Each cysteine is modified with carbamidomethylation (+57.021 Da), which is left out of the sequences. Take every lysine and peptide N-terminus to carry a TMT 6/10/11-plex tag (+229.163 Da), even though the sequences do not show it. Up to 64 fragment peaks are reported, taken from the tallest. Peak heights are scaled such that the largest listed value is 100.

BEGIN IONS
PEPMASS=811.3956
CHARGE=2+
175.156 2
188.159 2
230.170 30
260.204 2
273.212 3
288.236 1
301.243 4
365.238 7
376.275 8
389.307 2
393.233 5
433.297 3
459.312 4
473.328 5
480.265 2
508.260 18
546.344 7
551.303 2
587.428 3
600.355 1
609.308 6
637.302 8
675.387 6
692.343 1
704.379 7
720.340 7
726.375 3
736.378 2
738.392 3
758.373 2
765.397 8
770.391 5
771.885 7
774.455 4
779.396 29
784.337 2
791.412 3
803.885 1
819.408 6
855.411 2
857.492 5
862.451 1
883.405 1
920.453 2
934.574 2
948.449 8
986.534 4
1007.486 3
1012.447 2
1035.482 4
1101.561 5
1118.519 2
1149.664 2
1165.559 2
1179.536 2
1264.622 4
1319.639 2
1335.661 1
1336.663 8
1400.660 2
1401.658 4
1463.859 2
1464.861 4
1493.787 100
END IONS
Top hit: YDEM[Oxidation]VESM[Oxidation]K
Probability correct: 90%
Monoisotopic mass: 1620.7781 Da | Error: -0.9 ppm | Matched intensity: 42% | Bond coverage: 7 of 8 | Source protein: 14-3-3 protein epsilon (Ywhae, P62259) | Position in protein: 20-28 | Protein's organism: Mus musculus | Precursor neutral mass: 1620.777 Da | Stretches of unproven order: S7-M8
Ion assignments: 376.275 is y(1), 393.233 is b(1), 508.260 is b(2), 637.302 is b(3), 784.337 is b(4), 883.405 is b(5), 1012.447 is b(6), 459.312 is y(2)-CH4SO, 546.344 is y(3)-CH4SO, 675.387 is y(4)-CH4SO, 774.455 is y(5)-CH4SO, 1165.559 is y(8)-CH4SO, 720.340 is b(4)-CH4SO, 819.408 is b(5)-CH4SO, 948.449 is b(6)-CH4SO, 1035.482 is b(7)-CH4SO, 365.238 is a(1), 480.265 is a(2), 609.308 is a(3), 855.411 is a(5), 779.396 is parent-CH4SO++, 230.170 is intact tag

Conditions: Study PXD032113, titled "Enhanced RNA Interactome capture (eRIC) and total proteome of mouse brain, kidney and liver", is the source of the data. This sample is of Mus musculus origin. Recorded for this sample: strain: C57BL/6J; genotype: wild type. Proteins were cut into peptides with trypsin. MS used: Orbitrap Fusion Lumos.